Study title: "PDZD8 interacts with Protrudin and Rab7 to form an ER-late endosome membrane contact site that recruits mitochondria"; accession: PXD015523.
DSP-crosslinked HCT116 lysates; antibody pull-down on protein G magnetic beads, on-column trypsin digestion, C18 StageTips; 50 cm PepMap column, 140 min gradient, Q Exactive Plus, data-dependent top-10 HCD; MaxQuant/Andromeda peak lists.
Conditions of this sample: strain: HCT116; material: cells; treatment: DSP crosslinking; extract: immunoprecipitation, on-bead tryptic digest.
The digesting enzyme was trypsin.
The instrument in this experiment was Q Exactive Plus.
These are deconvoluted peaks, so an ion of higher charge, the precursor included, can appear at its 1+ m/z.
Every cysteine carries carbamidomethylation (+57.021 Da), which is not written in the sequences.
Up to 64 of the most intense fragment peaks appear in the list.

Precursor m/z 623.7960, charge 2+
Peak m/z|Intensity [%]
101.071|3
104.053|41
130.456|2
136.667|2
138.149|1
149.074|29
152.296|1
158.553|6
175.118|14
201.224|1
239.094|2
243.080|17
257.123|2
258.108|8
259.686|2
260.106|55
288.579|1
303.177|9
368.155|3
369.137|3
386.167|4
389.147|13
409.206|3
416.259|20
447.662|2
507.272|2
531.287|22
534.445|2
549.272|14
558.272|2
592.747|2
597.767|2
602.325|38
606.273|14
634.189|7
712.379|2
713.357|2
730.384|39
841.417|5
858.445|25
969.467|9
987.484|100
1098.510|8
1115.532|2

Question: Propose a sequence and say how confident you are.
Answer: MQEQQADLQR, probability 99%

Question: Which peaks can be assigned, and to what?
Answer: y8 (987.484) | b2 (260.106) | imm. M (104.053) | y6 (730.384) | y5 (602.325) | y7 (858.445) | y4 (531.287) | y3 (416.259) | b2-NH3 (243.080) | y9-H2O^2 (549.272) | y1 (175.118) | b3 (389.147) | y8-H2O (969.467) | y2 (303.177) | internal QE (258.108) | y9-NH3 (1098.510) | y7-NH3 (841.417) | internal QEQ (386.167) | imm. Q (101.071) | internal QEQ-H2O (368.155) | y9 (1115.532) | y6-NH3 (713.357) | internal QQ (257.123) | y6-H2O (712.379) | y9^2 (558.272)

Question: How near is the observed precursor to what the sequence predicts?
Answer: Computed m/z 623.7959, giving +0.2 ppm error.